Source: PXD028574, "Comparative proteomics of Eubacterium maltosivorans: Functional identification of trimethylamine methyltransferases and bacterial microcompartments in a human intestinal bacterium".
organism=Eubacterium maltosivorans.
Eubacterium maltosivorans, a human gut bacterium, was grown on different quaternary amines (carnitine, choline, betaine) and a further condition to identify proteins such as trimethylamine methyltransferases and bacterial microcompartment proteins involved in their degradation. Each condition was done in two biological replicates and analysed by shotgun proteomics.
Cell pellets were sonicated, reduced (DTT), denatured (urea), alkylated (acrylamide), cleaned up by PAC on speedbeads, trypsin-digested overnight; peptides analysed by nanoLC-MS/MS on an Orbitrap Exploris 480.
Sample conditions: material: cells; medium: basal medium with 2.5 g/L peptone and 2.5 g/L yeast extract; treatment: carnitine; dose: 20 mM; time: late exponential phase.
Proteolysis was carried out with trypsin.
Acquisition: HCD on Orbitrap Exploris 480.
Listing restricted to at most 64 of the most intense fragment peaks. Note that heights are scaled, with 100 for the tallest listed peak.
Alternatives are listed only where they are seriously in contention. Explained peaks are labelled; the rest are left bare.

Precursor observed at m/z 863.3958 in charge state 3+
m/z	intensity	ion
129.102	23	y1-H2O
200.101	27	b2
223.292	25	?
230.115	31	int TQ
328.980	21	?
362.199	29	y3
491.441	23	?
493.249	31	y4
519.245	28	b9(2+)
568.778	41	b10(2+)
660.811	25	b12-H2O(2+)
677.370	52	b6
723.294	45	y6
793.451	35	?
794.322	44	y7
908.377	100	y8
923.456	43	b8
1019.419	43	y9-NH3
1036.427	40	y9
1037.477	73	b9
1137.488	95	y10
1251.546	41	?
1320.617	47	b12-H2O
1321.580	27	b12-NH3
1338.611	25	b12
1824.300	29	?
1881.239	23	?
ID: AQIHNIMDNVDSITQNADDMTNK - confident
PTMs: none
Elemental formula: C104H170N32O41S2
Theoretical neutral mass: 2587.1643 Da
Matched intensity: 82%
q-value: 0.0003
Protein match: DUF948 domain-containing protein (CPZ25_016920, A0A4P9CDC9)
Position in protein: 50-72
Taxon: Eubacterium maltosivorans
Observed mass: 2587.166 Da
Order not shown by the fragments: A1-Q2, I3-I6, M7-D8, D11-S12, T21-K23